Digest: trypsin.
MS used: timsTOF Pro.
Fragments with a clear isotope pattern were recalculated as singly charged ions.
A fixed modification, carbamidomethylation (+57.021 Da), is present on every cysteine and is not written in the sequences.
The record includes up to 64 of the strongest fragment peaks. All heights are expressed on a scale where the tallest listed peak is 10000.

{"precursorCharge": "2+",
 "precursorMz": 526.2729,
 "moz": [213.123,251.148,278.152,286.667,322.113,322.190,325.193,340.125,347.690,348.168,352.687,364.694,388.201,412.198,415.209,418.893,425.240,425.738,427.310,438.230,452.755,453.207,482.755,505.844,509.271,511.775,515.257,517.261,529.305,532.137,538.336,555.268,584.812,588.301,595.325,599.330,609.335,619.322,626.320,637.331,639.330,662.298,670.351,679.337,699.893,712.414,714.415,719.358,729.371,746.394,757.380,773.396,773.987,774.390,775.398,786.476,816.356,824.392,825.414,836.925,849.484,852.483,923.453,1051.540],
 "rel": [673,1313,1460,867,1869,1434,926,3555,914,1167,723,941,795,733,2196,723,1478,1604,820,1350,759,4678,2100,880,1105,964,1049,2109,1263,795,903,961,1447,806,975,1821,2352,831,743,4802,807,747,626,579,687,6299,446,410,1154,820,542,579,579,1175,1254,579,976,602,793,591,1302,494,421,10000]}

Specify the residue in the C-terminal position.
Lysine [K].

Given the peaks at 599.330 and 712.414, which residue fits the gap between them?
The spacing comes out at 113.084. That corresponds to leucine or isoleucine (L/I), residue mass 113.084.

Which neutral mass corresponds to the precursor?
Take the m/z, subtract 1.00728, multiply what remains by 2, and you get 1050.531 Da.

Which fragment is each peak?
y2: 278.15
b3-H2O: 322.11
b3: 340.13
y3: 415.21
y7 2+: 425.24
y7 2+ M+1: 425.74
b4: 453.21
y8 2+: 482.76
prec-H2O 2+: 517.26
y5: 599.33
a6: 609.34
b6-H2O: 619.32
b6: 637.33
y6: 712.41
a7: 746.39
b7: 774.39
y7: 849.48

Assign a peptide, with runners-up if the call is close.
SDHLALHMK - near certain

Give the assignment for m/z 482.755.
The peak at m/z 482.755 belongs to y8 2+, i.e. the last 8 residues (DHLALHMK), charge 2+.